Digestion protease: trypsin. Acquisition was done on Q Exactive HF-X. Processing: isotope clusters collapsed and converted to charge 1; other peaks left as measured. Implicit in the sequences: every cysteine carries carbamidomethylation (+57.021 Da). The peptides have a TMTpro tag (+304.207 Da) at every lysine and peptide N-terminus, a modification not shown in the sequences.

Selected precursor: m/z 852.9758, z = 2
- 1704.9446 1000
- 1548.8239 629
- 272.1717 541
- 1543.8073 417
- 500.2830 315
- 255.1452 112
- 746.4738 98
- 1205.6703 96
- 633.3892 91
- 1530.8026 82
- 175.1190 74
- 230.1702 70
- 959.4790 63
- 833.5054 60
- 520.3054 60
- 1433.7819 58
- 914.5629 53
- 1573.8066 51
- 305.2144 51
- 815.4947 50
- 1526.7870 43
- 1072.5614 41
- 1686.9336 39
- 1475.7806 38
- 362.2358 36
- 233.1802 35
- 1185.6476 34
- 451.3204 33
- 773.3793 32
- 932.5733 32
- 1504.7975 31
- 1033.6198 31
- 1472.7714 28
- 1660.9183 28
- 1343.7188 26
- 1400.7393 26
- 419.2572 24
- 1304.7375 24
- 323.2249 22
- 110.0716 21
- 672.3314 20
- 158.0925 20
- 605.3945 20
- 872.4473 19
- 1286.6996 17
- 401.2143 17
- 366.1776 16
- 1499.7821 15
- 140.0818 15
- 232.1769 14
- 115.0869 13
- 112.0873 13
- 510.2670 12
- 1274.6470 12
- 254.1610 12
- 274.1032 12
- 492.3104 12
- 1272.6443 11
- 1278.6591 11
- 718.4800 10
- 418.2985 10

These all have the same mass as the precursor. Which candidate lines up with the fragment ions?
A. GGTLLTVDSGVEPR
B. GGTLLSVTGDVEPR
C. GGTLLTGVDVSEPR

B, GGTLLSVTGDVEPR.

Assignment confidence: 0.99
Fragment annotation: 175.1190 [y1 +R], 272.1717 [y2 +P], 401.2143 [y3 +E], 500.2830 [y4 +V], 672.3314 [y6 +GD], 773.3793 [y7 +T], 872.4473 [y8 +V], 959.4790 [y9 +S], 1072.5614 [y10 +L], 1185.6476 [y11 +L], 1286.6996 [y12 +T], 1343.7188 [y13 +G], 362.2358 [b1 +G], 419.2572 [b2 +G], 520.3054 [b3 +T], 633.3892 [b4 +L], 746.4738 [b5 +L], 833.5054 [b6 +S], 932.5733 [b7 +V], 1033.6198 [b8 +T], 1205.6703 [b10 +GD], 1304.7375 [b11 +V], 1433.7819 [b12 +E], 158.0925 [y1-NH3], 254.1610 [y2-H2O], 255.1452 [y2-NH3], 815.4947 [b6-H2O], 914.5629 [b7-H2O], 492.3104 [a3], 605.3945 [a4], 718.4800 [a5], 1704.9446 [p], 274.1032 [TGD internal], 112.0873 [imm R-NH3], 305.2144 [intact tag]